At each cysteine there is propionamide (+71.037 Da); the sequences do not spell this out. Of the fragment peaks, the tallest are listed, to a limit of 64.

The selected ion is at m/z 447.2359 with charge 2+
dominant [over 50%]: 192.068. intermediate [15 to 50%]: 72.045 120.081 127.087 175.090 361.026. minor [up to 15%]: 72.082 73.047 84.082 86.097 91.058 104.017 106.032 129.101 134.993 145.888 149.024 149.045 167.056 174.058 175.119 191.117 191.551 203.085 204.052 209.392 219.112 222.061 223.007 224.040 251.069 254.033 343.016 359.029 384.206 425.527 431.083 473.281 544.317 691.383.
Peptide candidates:
  AMFAGQLR	99%
Elemental formula: C39H64N12O10S | Backbone bonds with an ion: 4 of 7 | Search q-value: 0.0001 | Organism: Mus musculus
Fragment assignments:
86.097 L/I immonium
120.081 F immonium
175.090 a2+
175.119 y1+
203.085 b2+
473.281 y4+
544.317 y5+
691.383 y6+

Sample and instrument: Sample species: Mus musculus. Experimental condition: strain: NIH-3T3; material: fibroblast cells; treatment: retroviral transduction of ARHGAP36-LAP; time: 24 hours after transduction; medium: DMEM with 10% calf serum; extract: LAP tandem affinity purification (anti-GFP and S-protein beads), on-bead digest. Proteolysis was carried out with trypsin.